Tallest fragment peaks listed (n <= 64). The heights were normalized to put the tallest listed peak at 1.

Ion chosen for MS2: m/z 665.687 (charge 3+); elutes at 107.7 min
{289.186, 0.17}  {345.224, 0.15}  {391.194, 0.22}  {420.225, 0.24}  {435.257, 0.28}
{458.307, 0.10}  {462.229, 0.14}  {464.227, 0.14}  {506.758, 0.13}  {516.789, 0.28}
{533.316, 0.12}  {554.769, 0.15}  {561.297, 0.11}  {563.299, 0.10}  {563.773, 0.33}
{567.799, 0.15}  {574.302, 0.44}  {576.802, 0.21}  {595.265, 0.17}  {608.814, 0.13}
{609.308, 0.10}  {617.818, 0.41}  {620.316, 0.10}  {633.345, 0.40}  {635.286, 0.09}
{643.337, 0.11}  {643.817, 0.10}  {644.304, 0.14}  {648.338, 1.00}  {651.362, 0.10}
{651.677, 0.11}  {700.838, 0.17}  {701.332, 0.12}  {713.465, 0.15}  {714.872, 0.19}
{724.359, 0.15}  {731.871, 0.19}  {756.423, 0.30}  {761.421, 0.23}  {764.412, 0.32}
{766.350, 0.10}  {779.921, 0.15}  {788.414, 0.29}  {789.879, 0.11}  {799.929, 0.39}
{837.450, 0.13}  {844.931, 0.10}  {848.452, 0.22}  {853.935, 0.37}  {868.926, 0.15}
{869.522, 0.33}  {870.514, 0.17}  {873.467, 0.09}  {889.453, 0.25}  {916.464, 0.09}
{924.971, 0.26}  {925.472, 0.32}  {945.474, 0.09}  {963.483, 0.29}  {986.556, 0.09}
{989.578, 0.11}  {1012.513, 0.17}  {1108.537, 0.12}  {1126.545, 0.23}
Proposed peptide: KSVAEQILYDSLDLMAAK (99%)
Elemental formula: C88H147N21O29S
Share of listed intensity explained: 56%
Bond coverage: 12 of 17
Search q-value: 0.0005
Residues whose order the peaks leave open: K1-Q6
Peaks accounted for:
  289.186 y3
  420.225 y4
  435.257 b8 2+
  516.789 b9 2+
  533.316 y5
  554.769 y10-H2O 2+
  563.773 y10 2+
  574.302 b10 2+
  608.814 b11-H2O 2+
  609.308 b11-NH3 2+
  617.818 b11 2+
  620.316 y11 2+
  643.337 b6
  648.338 y6
  731.871 b13 2+
  756.423 b7
  761.421 y7
  788.414 b14 2+
  844.931 b15-H2O 2+
  848.452 y8
  853.935 b15 2+
  889.453 b16 2+
  916.464 b17-NH3 2+
  924.971 b17 2+
  925.472 y17-NH3 2+
  945.474 y9-H2O
  963.483 y9
  1108.537 y10-H2O
  1126.545 y10

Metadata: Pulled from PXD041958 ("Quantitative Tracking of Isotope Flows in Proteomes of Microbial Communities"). Experimental condition: organism: acid mine drainage microbial community; material: biofilm; time: time point 0; setting: laboratory bioreactor, 40 °C, aerobic. Protein digestion was performed with trypsin. Data were collected with CID fragmentation on LTQ Orbitrap Velos.